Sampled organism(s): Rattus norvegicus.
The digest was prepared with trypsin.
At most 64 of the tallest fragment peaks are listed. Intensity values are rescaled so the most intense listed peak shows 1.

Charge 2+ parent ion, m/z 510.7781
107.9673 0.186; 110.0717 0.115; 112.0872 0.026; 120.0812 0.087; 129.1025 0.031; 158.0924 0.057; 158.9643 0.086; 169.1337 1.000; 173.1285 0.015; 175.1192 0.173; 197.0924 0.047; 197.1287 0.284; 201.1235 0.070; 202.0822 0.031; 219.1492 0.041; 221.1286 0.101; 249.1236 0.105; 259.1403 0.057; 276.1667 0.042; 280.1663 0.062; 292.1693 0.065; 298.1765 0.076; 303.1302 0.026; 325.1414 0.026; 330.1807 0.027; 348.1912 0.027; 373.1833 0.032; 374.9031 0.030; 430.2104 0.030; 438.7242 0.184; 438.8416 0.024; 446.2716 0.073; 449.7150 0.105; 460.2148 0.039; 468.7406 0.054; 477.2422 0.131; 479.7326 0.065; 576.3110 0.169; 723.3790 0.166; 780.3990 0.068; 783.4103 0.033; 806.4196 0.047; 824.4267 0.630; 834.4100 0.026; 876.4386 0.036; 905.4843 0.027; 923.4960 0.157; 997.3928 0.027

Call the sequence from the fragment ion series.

With m/z 510.7781 and charge 2+, the precursor has a neutral mass of 1019.542 Da.

Beginning at water plus a proton (19.018), read the y ions from the C-terminus:
y1 175.1192: +156.1014 = R
y2 276.1667: +101.0475 = T
y4 477.2422: +201.0755 = a gap (could be N + S, in either order)
y5 576.3110: +99.0688 = V
y6 723.3790: +147.0680 = F
y7 824.4267: +101.0477 = T
y8 923.4960: +99.0693 = V
From: last y ion; to: whole peptide (MH+); difference: 97.05 = P

We read the b series from the N-terminus, starting from a proton (1.007):
b2 197.1287: +196.1214 = a gap (could be P + V, in either order)
b3 298.1765: +101.0478 = T

Partial sequence: PVTFV[201.0755]TR.

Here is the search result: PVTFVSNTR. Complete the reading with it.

- SN: calculated 201.075, observed 201.0755
Total: 1019.540 Da calculated, 1019.542 Da from the precursor.

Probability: 99%
Ion assignments:
m/z 169.13: a2
m/z 824.43: y7
m/z 197.13: b2
m/z 175.12: y1
m/z 576.31: y5
m/z 723.38: y6
m/z 923.50: y8
m/z 477.24: y4
m/z 249.12: internal TF
m/z 221.13: internal TF-CO
m/z 120.08: F immonium
m/z 298.18: b3
m/z 201.12: internal VT
m/z 280.17: b3-H2O
m/z 158.09: y1-NH3
m/z 259.14: y2-NH3
m/z 806.42: y7-H2O
m/z 276.17: y2
m/z 460.21: y4-NH3
m/z 373.18: y3-NH3
m/z 202.08: internal SN
m/z 330.18: internal VTF-H2O
m/z 348.19: internal VTF
m/z 905.48: y8-H2O
m/z 303.13: internal SNT
m/z 112.09: R-NH3 immonium
m/z 173.13: internal VT-CO